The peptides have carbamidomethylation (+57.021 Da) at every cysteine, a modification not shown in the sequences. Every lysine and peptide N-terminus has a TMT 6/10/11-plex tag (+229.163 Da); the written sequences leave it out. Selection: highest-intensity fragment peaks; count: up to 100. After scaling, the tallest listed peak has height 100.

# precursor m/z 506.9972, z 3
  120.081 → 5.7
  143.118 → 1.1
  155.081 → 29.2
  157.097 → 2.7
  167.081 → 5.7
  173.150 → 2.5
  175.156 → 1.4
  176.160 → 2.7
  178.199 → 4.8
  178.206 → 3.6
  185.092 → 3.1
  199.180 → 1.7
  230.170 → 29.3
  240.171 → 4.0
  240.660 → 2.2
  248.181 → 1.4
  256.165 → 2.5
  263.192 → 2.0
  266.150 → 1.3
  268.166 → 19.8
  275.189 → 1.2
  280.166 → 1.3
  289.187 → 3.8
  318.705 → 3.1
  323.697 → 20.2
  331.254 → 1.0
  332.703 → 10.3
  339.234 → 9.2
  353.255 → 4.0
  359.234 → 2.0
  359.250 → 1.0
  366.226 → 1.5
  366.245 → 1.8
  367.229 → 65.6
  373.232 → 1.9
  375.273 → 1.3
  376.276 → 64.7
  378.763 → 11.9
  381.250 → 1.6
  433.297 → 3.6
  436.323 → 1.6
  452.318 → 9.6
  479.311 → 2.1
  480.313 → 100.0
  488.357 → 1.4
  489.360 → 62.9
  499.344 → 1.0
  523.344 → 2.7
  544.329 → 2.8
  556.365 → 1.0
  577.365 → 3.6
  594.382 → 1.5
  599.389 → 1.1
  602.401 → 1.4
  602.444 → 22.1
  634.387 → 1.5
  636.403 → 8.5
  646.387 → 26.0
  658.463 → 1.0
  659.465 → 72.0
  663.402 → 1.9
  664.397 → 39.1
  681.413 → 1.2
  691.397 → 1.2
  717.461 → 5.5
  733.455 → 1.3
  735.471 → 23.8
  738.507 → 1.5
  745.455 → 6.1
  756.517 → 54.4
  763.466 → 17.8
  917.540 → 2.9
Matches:
1) HLPSVPGLLK [very strong, 99%]
Precursor error: -0.1 ppm; Matched intensity: 89%; Bond coverage: 9 of 9; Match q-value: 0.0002; Protein's organism: Mus musculus; Measured neutral mass: 1517.970 Da
Labelled peaks:
mz,ion
155.081,int PG
157.097,int PS-28
167.081,int PS-18
185.092,int PS
230.170,cleaved tag
240.660,b2^2
268.166,int PGL
289.187,b3^2
323.697,b4-18^2
332.703,b4^2
339.234,a1
359.250,y1-17
367.229,b1
373.232,b5-18^2
376.276,y1
378.763,y5^2
381.250,int PGLL
452.318,a2
480.313,b2
489.360,y2
577.365,b3
602.444,y3
636.403,a4
646.387,b4-18
659.465,y4
664.397,b4
735.471,a5
745.455,b5-18
756.517,y5
763.466,b5
917.540,b7

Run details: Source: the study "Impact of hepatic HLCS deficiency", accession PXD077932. Sample species: Mus musculus. Recorded for this sample: run type: fraction series; material: liver; genotype: Hlcs floxed; time: 24 h fasted; tmt mix: eGFP-injected control and iCre-injected Hlcs liver knockout; fraction: 24. Proteins were cut into peptides with trypsin. These are HCD spectra acquired on Orbitrap Fusion Lumos.